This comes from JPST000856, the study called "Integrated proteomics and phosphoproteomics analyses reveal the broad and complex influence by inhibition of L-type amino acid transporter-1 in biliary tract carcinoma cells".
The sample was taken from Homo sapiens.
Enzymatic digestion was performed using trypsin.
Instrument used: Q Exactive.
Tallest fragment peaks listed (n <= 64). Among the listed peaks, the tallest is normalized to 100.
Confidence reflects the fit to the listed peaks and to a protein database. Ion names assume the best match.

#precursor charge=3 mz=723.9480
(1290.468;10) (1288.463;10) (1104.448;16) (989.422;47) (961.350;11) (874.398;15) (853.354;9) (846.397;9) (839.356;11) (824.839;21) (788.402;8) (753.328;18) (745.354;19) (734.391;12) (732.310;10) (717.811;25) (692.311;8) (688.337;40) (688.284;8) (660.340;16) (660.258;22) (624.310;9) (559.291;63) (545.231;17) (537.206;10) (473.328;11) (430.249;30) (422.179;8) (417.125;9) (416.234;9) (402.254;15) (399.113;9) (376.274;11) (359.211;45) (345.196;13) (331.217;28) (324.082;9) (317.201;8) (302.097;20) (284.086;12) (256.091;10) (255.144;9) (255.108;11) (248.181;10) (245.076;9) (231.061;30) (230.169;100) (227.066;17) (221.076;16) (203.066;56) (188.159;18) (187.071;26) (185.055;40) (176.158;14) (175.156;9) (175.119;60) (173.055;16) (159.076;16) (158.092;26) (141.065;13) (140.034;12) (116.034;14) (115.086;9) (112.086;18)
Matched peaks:
221.076	y2
359.211	b1
430.249	b2
559.291	b3
688.337	b4
745.354	b5
874.398	b6
989.422	b7
1104.448	b8
824.839	b13^2
853.354	b14^2
203.066	y2-H2O
331.217	a1
402.254	a2
660.340	a4
846.397	a6
284.086	internal GED-H2O
302.097	internal GED
417.125	internal GEDD
112.086	imm(R-NH3)
230.169	whole tag
Leading candidate: [+229.1629]-EAEEGEDDRDSAN[+0.9840]GEDDS [90%]
Mods: a TMT 6/10/11-plex tag on the N-terminus and deamidation on N13 | Mass error: -3.8 ppm | Bonds covered: 11 of 17 | From protein: Heterogeneous nuclear ribonucleoproteins C1/C2 (HNRNPC, P07910)